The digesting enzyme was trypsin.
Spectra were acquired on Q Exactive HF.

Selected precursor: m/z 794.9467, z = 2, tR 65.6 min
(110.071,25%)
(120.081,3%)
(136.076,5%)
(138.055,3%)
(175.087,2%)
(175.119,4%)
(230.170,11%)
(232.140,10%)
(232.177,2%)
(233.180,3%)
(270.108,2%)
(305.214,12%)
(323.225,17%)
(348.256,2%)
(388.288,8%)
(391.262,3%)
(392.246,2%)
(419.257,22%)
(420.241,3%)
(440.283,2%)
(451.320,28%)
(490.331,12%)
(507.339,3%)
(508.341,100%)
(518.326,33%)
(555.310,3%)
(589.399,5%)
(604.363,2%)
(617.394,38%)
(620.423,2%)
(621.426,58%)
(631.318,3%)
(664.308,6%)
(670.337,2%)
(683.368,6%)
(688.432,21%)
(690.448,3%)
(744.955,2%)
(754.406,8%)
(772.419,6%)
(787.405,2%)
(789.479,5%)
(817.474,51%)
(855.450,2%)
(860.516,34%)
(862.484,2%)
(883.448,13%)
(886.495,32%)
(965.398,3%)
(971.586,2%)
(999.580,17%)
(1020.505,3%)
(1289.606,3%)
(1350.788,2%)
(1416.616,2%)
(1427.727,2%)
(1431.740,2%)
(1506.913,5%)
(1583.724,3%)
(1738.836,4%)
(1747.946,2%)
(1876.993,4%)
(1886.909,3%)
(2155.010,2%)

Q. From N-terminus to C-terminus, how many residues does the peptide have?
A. 9 residues.

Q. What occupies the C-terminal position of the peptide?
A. K = lysine.

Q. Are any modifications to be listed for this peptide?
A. Yes; a TMTpro tag on the N-terminus, trioxidation on C6 and a TMTpro tag on K9.

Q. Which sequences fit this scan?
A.
  (+304.21)-NVVAEC(+47.98)LGK(+304.21)	90%

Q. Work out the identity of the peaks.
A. 305.214: whole tag | 391.262: a(1) | 419.257: b(1) | 451.320: y(1) | 490.331: a(2) | 508.341: y(2) | 518.326: b(2) | 589.399: a(3) | 617.394: b(3) | 621.426: y(3) | 688.432: b(4) | 754.406: y(4)-18 | 772.419: y(4) | 789.479: a(5) | 817.474: b(5) | 883.448: y(5)-18